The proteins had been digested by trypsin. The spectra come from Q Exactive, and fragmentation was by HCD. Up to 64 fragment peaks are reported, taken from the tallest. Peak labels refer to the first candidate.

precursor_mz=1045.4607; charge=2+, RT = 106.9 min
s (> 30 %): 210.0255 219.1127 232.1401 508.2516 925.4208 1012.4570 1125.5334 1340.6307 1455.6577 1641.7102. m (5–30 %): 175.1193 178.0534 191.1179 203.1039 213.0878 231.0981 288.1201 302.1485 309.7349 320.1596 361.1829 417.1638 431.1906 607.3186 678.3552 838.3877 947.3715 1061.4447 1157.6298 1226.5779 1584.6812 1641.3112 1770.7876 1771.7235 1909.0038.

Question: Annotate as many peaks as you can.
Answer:
| m/z | ion |
|---|---|
| 175.1193 | y1 |
| 191.1179 | a2 |
| 203.1039 | int(TE-CO) |
| 213.0878 | int(TE-H2O) |
| 219.1127 | b2 |
| 231.0981 | int(TE) |
| 232.1401 | y2 |
| 288.1201 | int(TEG) |
| 302.1485 | b3-H2O |
| 320.1596 | b3 |
| 361.1829 | y3 |
| 417.1638 | int(TEGE) |
| 431.1906 | b4-H2O |
| 508.2516 | y4 |
| 607.3186 | y5 |
| 678.3552 | y6 |
| 838.3877 | y7 |
| 925.4208 | y8 |
| 947.3715 | b9-H2O |
| 1012.4570 | y9 |
| 1061.4447 | b10-NH3 |
| 1125.5334 | y10 |
| 1226.5779 | y11 |
| 1340.6307 | y12 |
| 1455.6577 | y13 |
| 1584.6812 | y14 |
| 1641.7102 | y15 |

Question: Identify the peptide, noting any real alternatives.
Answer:
* FATEGEDNTLSSC[Carbamidomethyl]AVFEGR - confident

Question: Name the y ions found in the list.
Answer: y1, y2, y3, y4, y5, y6, y7, y8, y9, y10, y11, y12, y13, y14 and y15.

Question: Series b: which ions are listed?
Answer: b2 and b3.

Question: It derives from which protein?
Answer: Uncharacterized protein (LtaPh_2205300, A0A640KGD8, Leishmania tarentolae), residues 681 to 699.

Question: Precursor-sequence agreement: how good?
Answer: With a calculated m/z of 1045.4602, the error comes to +0.5 ppm.